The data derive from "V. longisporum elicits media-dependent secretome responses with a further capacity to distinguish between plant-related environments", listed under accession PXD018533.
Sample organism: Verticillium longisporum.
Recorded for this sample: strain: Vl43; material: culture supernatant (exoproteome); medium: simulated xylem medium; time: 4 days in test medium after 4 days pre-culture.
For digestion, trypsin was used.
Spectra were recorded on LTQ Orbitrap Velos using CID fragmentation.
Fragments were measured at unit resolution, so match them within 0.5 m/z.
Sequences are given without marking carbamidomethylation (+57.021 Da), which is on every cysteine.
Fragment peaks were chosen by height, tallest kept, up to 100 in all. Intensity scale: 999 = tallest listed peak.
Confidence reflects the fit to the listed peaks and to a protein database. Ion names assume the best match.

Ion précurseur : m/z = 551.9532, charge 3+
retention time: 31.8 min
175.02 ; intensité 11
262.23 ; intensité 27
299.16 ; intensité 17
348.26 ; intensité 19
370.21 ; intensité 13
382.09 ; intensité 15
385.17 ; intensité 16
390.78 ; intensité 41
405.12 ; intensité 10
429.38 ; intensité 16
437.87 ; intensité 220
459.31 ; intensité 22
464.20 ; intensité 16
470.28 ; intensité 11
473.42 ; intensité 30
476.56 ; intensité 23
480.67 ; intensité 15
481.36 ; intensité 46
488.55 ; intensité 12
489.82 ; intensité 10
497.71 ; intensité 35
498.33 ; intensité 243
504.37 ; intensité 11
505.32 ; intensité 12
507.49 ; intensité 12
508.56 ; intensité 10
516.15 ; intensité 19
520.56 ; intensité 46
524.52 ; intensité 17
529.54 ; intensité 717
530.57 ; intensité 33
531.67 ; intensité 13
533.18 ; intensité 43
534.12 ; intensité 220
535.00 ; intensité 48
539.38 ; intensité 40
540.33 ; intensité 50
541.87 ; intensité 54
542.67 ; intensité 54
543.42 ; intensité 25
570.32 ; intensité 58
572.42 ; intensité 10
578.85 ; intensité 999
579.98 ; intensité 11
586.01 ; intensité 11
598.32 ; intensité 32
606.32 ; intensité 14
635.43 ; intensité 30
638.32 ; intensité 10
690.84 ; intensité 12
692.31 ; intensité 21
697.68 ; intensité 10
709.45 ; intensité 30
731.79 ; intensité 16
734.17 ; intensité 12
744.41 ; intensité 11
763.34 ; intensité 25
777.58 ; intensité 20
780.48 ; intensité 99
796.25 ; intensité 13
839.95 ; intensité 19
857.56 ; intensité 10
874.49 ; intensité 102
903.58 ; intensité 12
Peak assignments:
459.31 y4
777.58 y7
874.49 y8
437.87 y8 2+
473.42 y9 2+
578.85 y11 2+
635.43 y12 2+
498.33 b5
709.45 b7
780.48 b8
390.78 b8 2+
598.32 b12 2+
481.36 b5-NH3
Shortlist:
1. AAQNLPNAPGNFNAVR (near certain, 99%)
Modifications: none
Monoisotopic mass: 1652.8383 Da
Bonds covered: 6 of 15
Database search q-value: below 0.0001
Observed mass: 1652.838 Da
Residues the ladder does not order: A1-N4, P6-N7, G10-F12, N13-R16